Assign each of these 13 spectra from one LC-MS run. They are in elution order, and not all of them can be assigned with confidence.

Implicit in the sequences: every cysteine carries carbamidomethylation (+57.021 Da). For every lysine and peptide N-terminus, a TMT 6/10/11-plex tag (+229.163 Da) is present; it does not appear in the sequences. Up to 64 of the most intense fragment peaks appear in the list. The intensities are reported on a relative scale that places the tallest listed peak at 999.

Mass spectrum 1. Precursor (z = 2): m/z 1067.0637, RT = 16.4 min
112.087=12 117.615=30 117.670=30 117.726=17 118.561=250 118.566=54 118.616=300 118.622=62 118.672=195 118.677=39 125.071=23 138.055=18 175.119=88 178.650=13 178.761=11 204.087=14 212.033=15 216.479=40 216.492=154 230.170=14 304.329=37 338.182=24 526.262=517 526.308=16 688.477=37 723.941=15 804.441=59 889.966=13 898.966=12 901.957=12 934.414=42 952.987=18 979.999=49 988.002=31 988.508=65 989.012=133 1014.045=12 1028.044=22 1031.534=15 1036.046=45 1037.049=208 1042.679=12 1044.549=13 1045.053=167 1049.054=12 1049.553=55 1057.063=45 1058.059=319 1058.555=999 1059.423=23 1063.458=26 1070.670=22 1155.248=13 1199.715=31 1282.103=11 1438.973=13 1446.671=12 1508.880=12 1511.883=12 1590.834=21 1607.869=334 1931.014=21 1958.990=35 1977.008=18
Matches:
1. TKPREEQYN(deam)STYR selected as M+2: fairly confident, 90%
PTMs: deamidation on N9 | Molecular formula: C87[13C]8H149N23[15N]2O30 | Order not shown by the fragments: T1-K2, P3-E5, Q7-N9, S10-T11
Labelled peaks: immonium R-NH3 (112.087); y1 (175.119); cleaved tag (230.170); y2 (338.182); y4 (526.262); b2 (688.477); a5 (1042.679); p-H2O^2 (1057.063); b5 (1070.670); b6 (1199.715)

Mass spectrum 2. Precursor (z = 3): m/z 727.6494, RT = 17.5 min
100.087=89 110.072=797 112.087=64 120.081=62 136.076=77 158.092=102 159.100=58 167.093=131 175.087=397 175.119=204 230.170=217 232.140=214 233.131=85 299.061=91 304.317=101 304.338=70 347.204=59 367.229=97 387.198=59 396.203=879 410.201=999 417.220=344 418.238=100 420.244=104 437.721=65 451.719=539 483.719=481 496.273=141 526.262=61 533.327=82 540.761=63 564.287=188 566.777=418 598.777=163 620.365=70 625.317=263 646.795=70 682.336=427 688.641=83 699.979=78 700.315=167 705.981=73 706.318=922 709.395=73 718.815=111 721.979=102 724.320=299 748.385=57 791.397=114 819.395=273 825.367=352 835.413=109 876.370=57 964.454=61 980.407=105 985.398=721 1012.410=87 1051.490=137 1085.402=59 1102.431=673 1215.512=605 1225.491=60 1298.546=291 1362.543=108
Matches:
1. HEEGHM(ox)LN(deam)CTCFGQGR selected as M+2: fairly confident, 85%
PTMs: oxidation on M6 and deamidation on N8 | Molecular formula: C85[13C]4H136N27[15N]O30S3 | From protein: Fibronectin (FN1, P02751) | Position in protein: 535-550 | Order not shown by the fragments: L7-N8, G13-Q14
Labelled peaks: immonium H (110.072); immonium R-NH3 (112.087); immonium F (120.081); y1-NH3 (158.092); y1 (175.119); cleaved tag (230.170); y2 (232.140); b1 (367.229); b5^2 (410.201); y4 (417.220); b6^2 (483.719); b2 (496.273); y5 (564.287); b3 (625.317); b4 (682.336); y6 (724.320); a5 (791.397); b5 (819.395); y7 (825.367); y8 (985.398)

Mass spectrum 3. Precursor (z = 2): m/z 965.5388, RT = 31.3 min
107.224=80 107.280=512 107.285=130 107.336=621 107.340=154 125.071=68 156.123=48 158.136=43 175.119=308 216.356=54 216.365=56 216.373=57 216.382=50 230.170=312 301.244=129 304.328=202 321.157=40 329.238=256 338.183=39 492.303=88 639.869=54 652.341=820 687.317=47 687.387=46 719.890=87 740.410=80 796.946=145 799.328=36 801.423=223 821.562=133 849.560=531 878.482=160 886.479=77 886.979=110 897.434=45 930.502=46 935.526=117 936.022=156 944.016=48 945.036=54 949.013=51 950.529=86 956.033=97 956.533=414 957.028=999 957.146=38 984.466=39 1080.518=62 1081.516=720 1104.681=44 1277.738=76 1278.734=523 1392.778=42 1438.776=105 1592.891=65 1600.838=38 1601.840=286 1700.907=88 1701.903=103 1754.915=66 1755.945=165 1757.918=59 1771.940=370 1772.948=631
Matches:
1. VYKPSAGN(deam)NSLYR selected as M+2: fairly confident, 90%
PTMs: deamidation on N8 | Molecular formula: C81[13C]8H140N20[15N]2O25 | From protein: Beta-2-glycoprotein 1 (APOH, P02749) | Position in protein: 155-167 | Order not shown by the fragments: P4-A6, G7-N8, N9-L11
Labelled peaks: y1 (175.119); cleaved tag (230.170); a1 (301.244); y2-NH3 (321.157); b1 (329.238); y2 (338.183); b2 (492.303); y5 (652.341); a3 (821.562); b3 (849.560); b6 (1104.681)

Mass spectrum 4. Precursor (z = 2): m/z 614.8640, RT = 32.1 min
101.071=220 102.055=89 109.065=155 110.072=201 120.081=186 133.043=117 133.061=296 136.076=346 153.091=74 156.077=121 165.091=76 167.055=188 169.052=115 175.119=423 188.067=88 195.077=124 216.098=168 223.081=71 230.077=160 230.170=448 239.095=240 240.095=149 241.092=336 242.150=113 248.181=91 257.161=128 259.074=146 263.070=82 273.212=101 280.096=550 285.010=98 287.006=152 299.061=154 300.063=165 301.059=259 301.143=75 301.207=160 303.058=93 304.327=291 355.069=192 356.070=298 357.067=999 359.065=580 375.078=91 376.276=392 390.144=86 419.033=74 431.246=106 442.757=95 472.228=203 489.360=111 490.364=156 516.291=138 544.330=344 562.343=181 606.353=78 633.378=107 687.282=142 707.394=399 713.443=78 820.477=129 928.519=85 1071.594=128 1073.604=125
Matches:
1. AGILENGAVR: tentative, 40%
Labelled peaks: immonium E (102.055); y1 (175.119); cleaved tag (230.170); y2-NH3 (257.161); a1 (273.212); b1 (301.207); y5 (516.291); p-NH3^2 (606.353); b5 (713.443); y9 (928.519)

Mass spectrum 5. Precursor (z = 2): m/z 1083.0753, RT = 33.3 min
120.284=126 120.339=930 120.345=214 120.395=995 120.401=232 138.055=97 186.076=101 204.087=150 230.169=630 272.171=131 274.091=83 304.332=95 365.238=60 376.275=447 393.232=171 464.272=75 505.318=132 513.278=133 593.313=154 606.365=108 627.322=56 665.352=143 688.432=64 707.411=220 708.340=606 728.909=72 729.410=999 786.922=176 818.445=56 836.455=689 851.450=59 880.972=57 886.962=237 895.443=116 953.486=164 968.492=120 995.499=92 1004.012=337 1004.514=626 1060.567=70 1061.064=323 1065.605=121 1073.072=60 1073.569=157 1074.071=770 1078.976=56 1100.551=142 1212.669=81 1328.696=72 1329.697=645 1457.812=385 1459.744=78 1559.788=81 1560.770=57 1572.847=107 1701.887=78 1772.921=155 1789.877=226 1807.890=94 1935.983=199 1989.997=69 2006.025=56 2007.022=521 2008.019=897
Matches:
1. YAEDKFN(deam)ETTEK selected as M+2: fairly confident, 90%
PTMs: deamidation on N7 | Molecular formula: C88[13C]12H154N17[15N]3O32 | From protein: Afamin (AFM, P43652) | Position in protein: 396-407 | Order not shown by the fragments: none
Labelled peaks: cleaved tag (230.169); a1 (365.238); y1 (376.275); b1 (393.232); b2 (464.272); y2 (505.318); b3 (593.313); y3 (606.365); y4 (707.411); b4 (708.340); y5-H2O (818.445); y5 (836.455); b5 (1065.605); p-H2O^2 (1073.072); p-NH3^2 (1073.569); p-NH3^2 iso1 (1074.071); b6 (1212.669)

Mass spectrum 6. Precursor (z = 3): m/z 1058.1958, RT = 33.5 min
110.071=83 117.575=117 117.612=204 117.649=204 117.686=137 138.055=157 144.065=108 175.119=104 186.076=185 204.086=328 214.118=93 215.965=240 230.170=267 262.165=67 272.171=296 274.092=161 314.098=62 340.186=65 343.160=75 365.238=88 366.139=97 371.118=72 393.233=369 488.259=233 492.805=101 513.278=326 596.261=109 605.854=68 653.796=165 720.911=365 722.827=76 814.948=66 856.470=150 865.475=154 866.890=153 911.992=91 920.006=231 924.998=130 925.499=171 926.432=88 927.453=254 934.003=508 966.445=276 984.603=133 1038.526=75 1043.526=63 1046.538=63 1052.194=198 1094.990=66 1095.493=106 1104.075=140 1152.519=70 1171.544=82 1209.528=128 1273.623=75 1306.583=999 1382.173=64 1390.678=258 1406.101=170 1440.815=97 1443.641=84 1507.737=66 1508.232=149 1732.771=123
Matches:
1. YPHKPEIN(deam)STTHPGADLQENFCR selected as M+2: fairly confident, 85%
PTMs: deamidation on N8 | Molecular formula: C133[13C]8H214N36[15N]2O43S | From protein: Prothrombin (F2, P00734) | Position in protein: 136-158 | Order not shown by the fragments: P2-K4, P5-E6, I7-N8, S9-T11, A15-D16, L17-E19, N20-C22
Labelled peaks: immonium H (110.071); y1 (175.119); cleaved tag (230.170); internal PEI (340.186); a1 (365.238); b1 (393.233); b4^2 (492.805); y4 (596.261); b6^2 (605.854); y11^2 (653.796); y15^2 (866.890); y7 (966.445); b4 (984.603); y9 (1152.519); y10 (1209.528); y11 (1306.583); y12 (1443.641); y15 (1732.771)

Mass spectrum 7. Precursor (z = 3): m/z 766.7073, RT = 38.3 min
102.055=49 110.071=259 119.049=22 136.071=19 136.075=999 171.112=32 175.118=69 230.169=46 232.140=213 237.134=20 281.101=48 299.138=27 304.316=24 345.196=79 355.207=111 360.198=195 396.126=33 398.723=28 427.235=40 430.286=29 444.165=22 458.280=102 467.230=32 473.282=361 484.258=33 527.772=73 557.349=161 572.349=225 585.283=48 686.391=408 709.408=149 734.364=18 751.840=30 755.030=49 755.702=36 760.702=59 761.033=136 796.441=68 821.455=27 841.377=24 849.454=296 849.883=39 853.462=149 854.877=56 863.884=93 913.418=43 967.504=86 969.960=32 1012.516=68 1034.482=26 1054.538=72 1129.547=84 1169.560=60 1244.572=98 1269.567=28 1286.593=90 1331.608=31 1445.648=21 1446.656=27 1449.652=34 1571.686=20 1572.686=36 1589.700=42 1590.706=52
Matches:
1. DIVEYYN(deam)DSNGSHVLQGR selected as M+2: leaning, 80%
2. DIVEYYNDSNGSHVLQGR selected as M+3: doubtful, 10%
From protein: Zinc-alpha-2-glycoprotein (AZGP1, P25311) | Position in protein: 103-120
Labelled peaks for the first candidate: immonium E (102.055); immonium H (110.071); immonium Y (136.075); y1 (175.118); cleaved tag (230.169); y2 (232.140); internal HV (237.134); b1 (345.196); y6^2 (355.207); y3 (360.198); y7^2 (398.723); y8^2 (427.235); a2 (430.286); b2 (458.280); y4 (473.282); y9^2 (484.258); y10^2 (527.772); b3 (557.349); y5 (572.349); y11^2 (585.283); b4 (686.391); y6 (709.408); y7 (796.441); a5 (821.455); b5 (849.454); y8 (853.462); y9 (967.504); b6 (1012.516); y10 (1054.538); y11 (1169.560)

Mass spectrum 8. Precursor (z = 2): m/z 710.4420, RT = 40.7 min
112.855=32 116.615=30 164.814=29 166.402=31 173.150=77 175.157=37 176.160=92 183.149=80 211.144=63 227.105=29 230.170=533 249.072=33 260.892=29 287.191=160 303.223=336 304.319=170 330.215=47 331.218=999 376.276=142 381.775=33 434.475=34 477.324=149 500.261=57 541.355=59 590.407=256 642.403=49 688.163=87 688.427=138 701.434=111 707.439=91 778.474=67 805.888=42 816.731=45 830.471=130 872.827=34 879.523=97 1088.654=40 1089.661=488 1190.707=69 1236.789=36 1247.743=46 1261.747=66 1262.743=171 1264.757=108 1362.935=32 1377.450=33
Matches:
1. TPLTAN(deam)ITK selected as M+2: leaning, 80%
2. TPLTANITK selected as M+3: doubtful, 10%
Labelled peaks for the first candidate: cleaved tag (230.170); a1 (303.223); b1 (331.218); y1 (376.276); y2 (477.324); b3 (541.355); y3 (590.407); b4 (642.403)

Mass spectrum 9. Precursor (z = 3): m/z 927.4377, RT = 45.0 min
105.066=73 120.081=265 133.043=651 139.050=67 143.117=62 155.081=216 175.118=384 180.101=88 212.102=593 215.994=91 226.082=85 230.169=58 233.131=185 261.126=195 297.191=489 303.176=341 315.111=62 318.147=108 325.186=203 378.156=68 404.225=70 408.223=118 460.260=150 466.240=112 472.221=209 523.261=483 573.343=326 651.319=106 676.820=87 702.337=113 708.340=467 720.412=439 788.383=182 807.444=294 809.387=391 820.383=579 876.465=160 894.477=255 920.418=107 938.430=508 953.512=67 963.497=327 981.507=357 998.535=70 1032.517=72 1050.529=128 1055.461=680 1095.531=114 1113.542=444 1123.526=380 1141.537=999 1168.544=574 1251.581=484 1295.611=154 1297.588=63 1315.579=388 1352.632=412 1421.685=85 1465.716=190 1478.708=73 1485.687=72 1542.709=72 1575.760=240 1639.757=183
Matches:
1. TELFSSSCPGGIM(ox)LN(deam)ETGQGYQR selected as M+2: fairly confident, 85%
PTMs: oxidation on M13 and deamidation on N15 | Molecular formula: C114[13C]4H185N30[15N]O42S2 | From protein: Apolipoprotein M (APOM, O95445) | Position in protein: 121-143 | Order not shown by the fragments: T1-E2, P9-G10, M13-N15
Labelled peaks: immonium F (120.081); immonium C(cam) (133.043); internal PG (155.081); y1 (175.118); internal PGG (212.102); cleaved tag (230.169); internal IM(ox)-CO (233.131); internal IM(ox) (261.126); y2 (303.176); internal CPG (315.111); internal GIM(ox) (318.147); internal PGGI (325.186); b2 (460.260); y3 (466.240); internal PGGIM(ox) (472.221); y4 (523.261); b3 (573.343); y5 (651.319); y6 (708.340); b4 (720.412); b5 (807.444); y7 (809.387); b6-H2O (876.465); b6 (894.477); y8-H2O (920.418); y8 (938.430); a7 (953.512); b7-H2O (963.497); b7 (981.507); a8 (1113.542); b8-H2O (1123.526); b8 (1141.537); b10 (1295.611); b11 (1352.632); b12 (1465.716)

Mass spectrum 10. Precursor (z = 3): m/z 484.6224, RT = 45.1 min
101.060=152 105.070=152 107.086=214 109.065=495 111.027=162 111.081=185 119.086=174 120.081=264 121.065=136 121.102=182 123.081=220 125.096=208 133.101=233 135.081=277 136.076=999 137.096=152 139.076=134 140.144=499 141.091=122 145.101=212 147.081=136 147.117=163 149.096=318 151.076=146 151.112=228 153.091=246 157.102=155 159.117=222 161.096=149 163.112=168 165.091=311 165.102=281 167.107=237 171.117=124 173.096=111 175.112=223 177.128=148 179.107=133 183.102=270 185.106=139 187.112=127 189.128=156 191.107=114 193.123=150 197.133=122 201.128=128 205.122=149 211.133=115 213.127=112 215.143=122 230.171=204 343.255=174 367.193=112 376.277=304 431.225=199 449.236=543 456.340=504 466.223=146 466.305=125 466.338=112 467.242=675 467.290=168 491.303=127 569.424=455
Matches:
1. LLIYDNN(deam)K: tentative, 50%
Labelled peaks: immonium Y (136.076); cleaved tag (230.171); b1 (343.255); y1 (376.277); b2 (456.340); y2 (491.303); b3 (569.424)

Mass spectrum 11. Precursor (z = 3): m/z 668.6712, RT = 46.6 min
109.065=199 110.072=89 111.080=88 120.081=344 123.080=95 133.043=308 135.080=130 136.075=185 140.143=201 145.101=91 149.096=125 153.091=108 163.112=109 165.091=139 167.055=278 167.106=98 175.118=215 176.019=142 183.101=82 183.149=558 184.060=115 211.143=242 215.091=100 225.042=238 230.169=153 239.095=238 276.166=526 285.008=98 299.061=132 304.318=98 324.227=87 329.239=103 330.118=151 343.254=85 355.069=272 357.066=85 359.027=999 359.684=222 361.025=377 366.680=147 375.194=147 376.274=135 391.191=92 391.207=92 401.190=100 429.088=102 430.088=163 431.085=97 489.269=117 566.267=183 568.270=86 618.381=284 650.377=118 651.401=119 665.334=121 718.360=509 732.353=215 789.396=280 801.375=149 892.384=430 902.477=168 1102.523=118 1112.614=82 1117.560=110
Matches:
1. VCQDCPLLAPLN(deam)DTR selected as M+2: fairly confident, 85%
2. VCQDCPLLAPLNDTR selected as M+3: doubtful, 5%
PTMs: deamidation on N12 | Molecular formula: C81[13C]4H141N22[15N]O28S2 | From protein: Alpha-2-HS-glycoprotein (AHSG, P02765) | Position in protein: 145-159 | Order not shown by the fragments: Q3-D4, P6-L7, L8-N12
Labelled peaks for the first candidate: immonium C(cam) (133.043); y1 (175.118); cleaved tag (230.169); y2 (276.166); b1 (329.239); y3 (391.191); b2 (489.269); b4 (732.353); b5 (892.384); b7 (1102.523)

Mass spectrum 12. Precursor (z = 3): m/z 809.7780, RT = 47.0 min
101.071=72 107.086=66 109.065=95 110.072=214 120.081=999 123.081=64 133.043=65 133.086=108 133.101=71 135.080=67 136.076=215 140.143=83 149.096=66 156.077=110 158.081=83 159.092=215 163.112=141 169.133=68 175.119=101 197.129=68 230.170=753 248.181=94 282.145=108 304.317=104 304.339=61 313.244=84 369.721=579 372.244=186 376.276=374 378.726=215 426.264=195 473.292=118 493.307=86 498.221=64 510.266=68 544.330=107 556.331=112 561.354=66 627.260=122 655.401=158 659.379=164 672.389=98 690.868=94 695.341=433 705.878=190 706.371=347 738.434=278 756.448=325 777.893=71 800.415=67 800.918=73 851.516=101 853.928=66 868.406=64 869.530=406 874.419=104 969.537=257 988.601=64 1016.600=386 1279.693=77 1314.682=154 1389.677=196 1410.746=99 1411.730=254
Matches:
1. AAPSVTLFPPSSEELQAN(-nh3)K: tentative, 45%
2. AAPSVTLFPPSSEELQ(-nh3)ANK: doubtful, 20%
Labelled peaks for the first candidate: immonium Q (101.071); immonium F (120.081); cleaved tag (230.170); internal PPS (282.145); b2 (372.244); y1 (376.276); y2 (473.292); internal PPSSE (498.221); y3 (544.330); b4 (556.331); internal PPSSEE (627.260); b5 (655.401); y4 (672.389); y11^2 (706.371); b6-H2O (738.434); b6 (756.448); b7-H2O (851.516); b7 (869.530); a8 (988.601); b8 (1016.600); y10 (1314.682); y11 (1411.730)

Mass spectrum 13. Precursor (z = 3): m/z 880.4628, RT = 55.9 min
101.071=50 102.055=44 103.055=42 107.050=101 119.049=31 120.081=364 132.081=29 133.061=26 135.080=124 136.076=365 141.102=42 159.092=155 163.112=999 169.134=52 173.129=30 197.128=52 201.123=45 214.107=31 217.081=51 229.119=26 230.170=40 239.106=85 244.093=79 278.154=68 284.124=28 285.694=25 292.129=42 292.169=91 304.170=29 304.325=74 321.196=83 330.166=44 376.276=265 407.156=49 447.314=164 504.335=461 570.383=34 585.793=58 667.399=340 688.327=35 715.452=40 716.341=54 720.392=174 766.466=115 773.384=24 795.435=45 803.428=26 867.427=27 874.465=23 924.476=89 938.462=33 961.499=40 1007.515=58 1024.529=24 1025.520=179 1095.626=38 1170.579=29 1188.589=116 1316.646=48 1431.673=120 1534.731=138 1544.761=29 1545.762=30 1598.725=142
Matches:
1. SLTFN(deam)ETYQDISELVYGAK selected as M+2: tentative, 50%
2. SLTFNETYQ(deam)DISELVYGAK selected as M+2: doubtful, 10%
3. SLTFNETYQDISELVYGAK selected as M+3: doubtful, 5%
Labelled peaks for the first candidate: immonium Q (101.071); immonium E (102.055); immonium F (120.081); immonium Y (136.076); cleaved tag (230.170); internal YGA (292.129); internal ISE (330.166); y1 (376.276); internal YQD (407.156); y2 (447.314); y3 (504.335); y4 (667.399); y5 (766.466); y8 (1095.626)

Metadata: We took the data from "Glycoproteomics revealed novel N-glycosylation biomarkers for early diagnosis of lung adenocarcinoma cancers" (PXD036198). In terms of species, the sample is from Homo sapiens. Plasma digested with trypsin, TMT 10plex labelled, high-pH fractionated, HILIC N-glycopeptide enrichment, PNGase F deglycosylation, C18 desalting; nanoLC-MS/MS on Q Exactive HF-X, data-dependent HCD top 20. Proteins were digested with trypsin. The peptide ions were fragmented by HCD.